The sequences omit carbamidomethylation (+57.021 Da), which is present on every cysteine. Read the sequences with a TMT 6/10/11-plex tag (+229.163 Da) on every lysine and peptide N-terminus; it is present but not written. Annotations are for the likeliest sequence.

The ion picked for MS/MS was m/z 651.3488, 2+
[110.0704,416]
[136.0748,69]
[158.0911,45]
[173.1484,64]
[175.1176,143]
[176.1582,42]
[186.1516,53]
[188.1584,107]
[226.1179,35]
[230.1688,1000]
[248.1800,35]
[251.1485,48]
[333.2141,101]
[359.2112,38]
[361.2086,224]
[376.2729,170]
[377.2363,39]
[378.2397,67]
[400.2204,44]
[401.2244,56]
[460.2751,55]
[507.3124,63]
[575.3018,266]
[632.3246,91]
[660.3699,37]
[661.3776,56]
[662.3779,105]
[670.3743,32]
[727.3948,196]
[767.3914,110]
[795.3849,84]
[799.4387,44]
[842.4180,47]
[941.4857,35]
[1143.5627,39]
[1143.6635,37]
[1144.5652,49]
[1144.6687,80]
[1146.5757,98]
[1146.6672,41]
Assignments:
* 376.2729 = y1 +K
* 507.3124 = y2 +M
* 670.3743 = y3 +Y
* 727.3948 = y4 +G
* 842.4180 = y5 +D
* 941.4857 = y6 +V
* 361.2086 = b1 +M
* 460.2751 = b2 +V
* 575.3018 = b3 +D
* 632.3246 = b4 +G
* 795.3849 = b5 +Y
* 333.2141 = a1
* 767.3914 = a5
* 136.0748 = immonium Y
* 230.1688 = tag ion
Possible sequences:
- MVDGYMK (confidence 99%)
Modifications: only the fixed ones
Theoretical neutral mass: 1300.6925 Da
Precursor error: -7.3 ppm
Matched intensity: 58%
Backbone bonds with an ion: 6 of 6
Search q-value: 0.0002
Measured neutral mass: 1300.683 Da
Order not fixed by the main ion series: none

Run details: The digesting enzyme was trypsin. Frag. method: HCD.